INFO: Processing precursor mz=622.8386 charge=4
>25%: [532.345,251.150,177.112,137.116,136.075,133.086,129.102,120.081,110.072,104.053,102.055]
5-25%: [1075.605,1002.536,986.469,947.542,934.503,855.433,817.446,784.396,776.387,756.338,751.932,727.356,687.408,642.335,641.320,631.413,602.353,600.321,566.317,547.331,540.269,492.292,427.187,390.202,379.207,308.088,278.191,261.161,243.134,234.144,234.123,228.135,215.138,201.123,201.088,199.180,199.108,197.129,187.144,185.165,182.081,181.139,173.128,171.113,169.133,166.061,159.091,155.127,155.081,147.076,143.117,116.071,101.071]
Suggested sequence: IHQIEYAMEAVKQGSATVGLKSK
Est. probability: 0.90
Other contenders: n/a
Mods: none
Monoisotopic mass: 2487.3155 Da
Error: +3.9 ppm
Intensity explained: 46%
Cleavages seen: 14 of 22
Taxon: Homo sapiens
Neutral mass: 2487.325 Da
Order not shown by the fragments: I1-H2, A10-V11, G14-T17, G19-K21, S22-K23
Assignments: 101.071 = imm Q; 102.055 = imm E; 104.053 = imm M; 110.072 = imm H; 129.102 = y(1)-H2O; 136.075 = imm Y; 234.144 = y(2); 251.150 = b(2); 379.207 = b(3); 492.292 = b(4); 532.345 = y(5); 602.353 = y(12)^2; 631.413 = y(6); 687.408 = y(14)^2; 751.932 = y(15)^2; 784.396 = b(6); 817.446 = y(16)^2; 855.433 = b(7); 934.503 = y(18)^2; 947.542 = y(10); 986.469 = b(8); 1075.605 = y(11)

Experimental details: The material is from Homo sapiens. Sample conditions: material: cell lysate; method: SILAC, Q Exactive; silac pair: MCF-10A vs MCF-7. Protease: trypsin. Fragmentation was done with HCD.